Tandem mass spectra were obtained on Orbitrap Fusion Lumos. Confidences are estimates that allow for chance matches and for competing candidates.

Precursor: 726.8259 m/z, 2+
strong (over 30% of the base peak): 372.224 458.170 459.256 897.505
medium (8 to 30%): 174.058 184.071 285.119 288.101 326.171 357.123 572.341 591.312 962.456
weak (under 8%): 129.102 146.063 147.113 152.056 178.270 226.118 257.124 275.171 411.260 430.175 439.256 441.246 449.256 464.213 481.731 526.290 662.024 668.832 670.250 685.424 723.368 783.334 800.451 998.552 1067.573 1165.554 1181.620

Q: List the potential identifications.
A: {"[Acetyl]-MNS[Phospho]TPDLISPQK": 0.98}

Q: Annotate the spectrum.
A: {"129.102": "y1-H2O", "146.063": "a1", "147.113": "y1", "174.058": "b1", "226.118": "int PQ", "275.171": "y2", "288.101": "b2", "326.171": "int PDL", "357.123": "b3-H3PO4", "372.224": "y3", "411.260": "int LISP", "439.256": "int PDLI", "441.246": "y4-H2O", "449.256": "y8(2+)", "458.170": "b4-H3PO4", "459.256": "y4", "526.290": "int PDLIS", "572.341": "y5", "591.312": "y11-H3PO4(2+)", "670.250": "b6-H3PO4", "685.424": "y6", "783.334": "b7-H3PO4", "800.451": "y7", "897.505": "y8", "998.552": "y9", "1067.573": "y10-H3PO4", "1165.554": "y10", "1181.620": "y11-H3PO4"}